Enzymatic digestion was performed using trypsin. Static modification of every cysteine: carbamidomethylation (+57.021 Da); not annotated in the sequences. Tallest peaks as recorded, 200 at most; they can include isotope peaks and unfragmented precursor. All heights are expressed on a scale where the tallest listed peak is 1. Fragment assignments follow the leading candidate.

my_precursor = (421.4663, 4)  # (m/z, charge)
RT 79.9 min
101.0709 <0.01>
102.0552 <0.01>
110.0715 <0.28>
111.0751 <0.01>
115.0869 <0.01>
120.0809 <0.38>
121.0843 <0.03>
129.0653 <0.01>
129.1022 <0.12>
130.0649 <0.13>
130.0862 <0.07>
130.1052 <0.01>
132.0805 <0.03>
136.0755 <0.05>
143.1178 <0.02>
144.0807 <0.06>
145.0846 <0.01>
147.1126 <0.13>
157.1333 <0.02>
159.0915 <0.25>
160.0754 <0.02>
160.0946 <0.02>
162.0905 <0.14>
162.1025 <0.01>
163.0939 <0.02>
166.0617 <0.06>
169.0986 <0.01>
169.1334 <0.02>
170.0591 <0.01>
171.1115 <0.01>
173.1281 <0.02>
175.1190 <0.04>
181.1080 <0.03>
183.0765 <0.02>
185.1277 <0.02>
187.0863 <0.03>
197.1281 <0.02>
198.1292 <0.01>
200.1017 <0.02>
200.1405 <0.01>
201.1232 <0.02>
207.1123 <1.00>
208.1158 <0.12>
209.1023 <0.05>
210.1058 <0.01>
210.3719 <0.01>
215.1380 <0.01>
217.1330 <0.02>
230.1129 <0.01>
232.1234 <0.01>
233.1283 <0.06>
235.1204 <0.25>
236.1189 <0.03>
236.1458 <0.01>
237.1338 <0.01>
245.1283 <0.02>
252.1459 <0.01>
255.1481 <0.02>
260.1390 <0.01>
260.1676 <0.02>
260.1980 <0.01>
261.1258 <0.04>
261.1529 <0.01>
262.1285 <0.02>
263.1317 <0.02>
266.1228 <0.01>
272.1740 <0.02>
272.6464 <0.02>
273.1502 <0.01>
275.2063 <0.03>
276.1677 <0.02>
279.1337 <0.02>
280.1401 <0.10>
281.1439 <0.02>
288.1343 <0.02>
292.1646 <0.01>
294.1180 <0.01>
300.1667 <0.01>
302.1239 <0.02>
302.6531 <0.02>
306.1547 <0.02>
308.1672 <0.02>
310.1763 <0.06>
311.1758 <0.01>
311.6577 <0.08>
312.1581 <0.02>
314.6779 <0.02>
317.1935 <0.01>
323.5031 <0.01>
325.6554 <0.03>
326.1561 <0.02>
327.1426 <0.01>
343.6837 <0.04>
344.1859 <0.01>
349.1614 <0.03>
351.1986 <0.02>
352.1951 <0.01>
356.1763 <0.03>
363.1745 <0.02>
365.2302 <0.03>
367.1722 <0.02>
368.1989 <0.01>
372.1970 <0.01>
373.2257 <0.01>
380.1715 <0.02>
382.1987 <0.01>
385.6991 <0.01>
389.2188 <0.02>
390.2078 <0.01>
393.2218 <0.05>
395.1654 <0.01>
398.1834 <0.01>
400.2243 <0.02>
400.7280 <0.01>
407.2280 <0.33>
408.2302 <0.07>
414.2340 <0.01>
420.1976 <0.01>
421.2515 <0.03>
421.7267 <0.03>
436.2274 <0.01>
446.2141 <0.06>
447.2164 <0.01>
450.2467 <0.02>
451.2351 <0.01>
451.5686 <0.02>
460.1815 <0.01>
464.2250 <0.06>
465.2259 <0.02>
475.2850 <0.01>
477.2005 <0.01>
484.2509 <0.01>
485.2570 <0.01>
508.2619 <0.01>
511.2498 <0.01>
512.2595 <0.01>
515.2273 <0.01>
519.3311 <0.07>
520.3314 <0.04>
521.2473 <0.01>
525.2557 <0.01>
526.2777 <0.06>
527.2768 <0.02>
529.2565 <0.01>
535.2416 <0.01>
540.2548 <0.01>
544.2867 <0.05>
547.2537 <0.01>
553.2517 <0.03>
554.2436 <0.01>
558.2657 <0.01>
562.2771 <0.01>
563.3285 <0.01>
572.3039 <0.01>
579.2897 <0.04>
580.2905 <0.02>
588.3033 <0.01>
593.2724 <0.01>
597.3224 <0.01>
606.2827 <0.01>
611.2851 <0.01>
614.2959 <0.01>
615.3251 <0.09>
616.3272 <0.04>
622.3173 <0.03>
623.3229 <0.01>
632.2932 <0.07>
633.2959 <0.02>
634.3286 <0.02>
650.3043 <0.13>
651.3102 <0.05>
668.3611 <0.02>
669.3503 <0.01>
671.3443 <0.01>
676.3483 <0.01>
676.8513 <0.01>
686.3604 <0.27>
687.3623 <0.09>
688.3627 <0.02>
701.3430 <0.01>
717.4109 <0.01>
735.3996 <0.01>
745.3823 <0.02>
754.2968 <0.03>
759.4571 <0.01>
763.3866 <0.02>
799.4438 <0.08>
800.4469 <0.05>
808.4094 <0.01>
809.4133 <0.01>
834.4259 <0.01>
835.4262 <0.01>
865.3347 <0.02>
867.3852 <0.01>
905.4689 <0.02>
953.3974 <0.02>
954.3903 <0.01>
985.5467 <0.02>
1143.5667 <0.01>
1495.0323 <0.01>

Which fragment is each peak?
101.07 -> int. AG-28 | 110.07 -> immonium H | 111.08 -> immonium H+i | 120.08 -> immonium F | 121.08 -> immonium F+i | 129.07 -> int. AG | 129.10 -> y1-18 | 130.09 -> y1-17 | 130.11 -> y1-18+i | 136.08 -> immonium Y | 147.11 -> y1 | 157.13 -> int. LA-28 | 159.09 -> immonium W | 160.09 -> immonium W+i | 181.11 -> int. HA-28 | 185.13 -> int. LA | 207.11 -> a2 | 208.12 -> a2+i | 209.10 -> int. HA | 210.11 -> int. HA+i | 217.13 -> int. FP-28 | 230.11 -> int. AGT | 235.12 -> int. PH | 245.13 -> int. FP | 260.14 -> int. TW-28 | 266.12 -> int. HAG | 272.65 -> y4(2+) | 273.15 -> y4(2+)+i | 280.14 -> int. AAH | 281.14 -> int. AAH+i | 288.13 -> int. TW | 292.16 -> y2-18 | 306.15 -> int. PHA | 308.17 -> y5(2+) | 310.18 -> y2 | 343.68 -> y6(2+) | 344.19 -> y6(2+)+i | 363.17 -> int. PHAG | 367.17 -> int. HAGT | 389.22 -> y3-18 | 393.22 -> int. LAAH | 398.18 -> int. HPY | 400.22 -> y7(2+) | 400.73 -> y7(2+)+i | 407.23 -> y3 | 408.23 -> y3+i | 451.24 -> y12(3+) | 451.57 -> y12(3+)+i | 464.23 -> int. PHAGT | 465.23 -> int. PHAGT+i | 512.26 -> a5 | 526.28 -> y4-18 | 527.28 -> y4-18+i | 540.25 -> b5 | 544.29 -> y4 | 572.30 -> y10(2+) | 615.33 -> y5 | 616.33 -> y5+i | 650.30 -> int. PHAGTW | 651.31 -> int. PHAGTW+i | 676.35 -> y12(2+) | 676.85 -> y12(2+)+i | 686.36 -> y6 | 687.36 -> y6+i | 688.36 -> y6+2i | 799.44 -> y7 | 800.45 -> y7+i

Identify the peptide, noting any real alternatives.
SFPHAGTWLAAHPYK (secure, 99%)

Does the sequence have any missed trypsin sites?
Zero.

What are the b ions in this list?
b5.

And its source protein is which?
Sushi domain-containing protein 2 (Susd2, Q9DBX3), residues 134 to 148.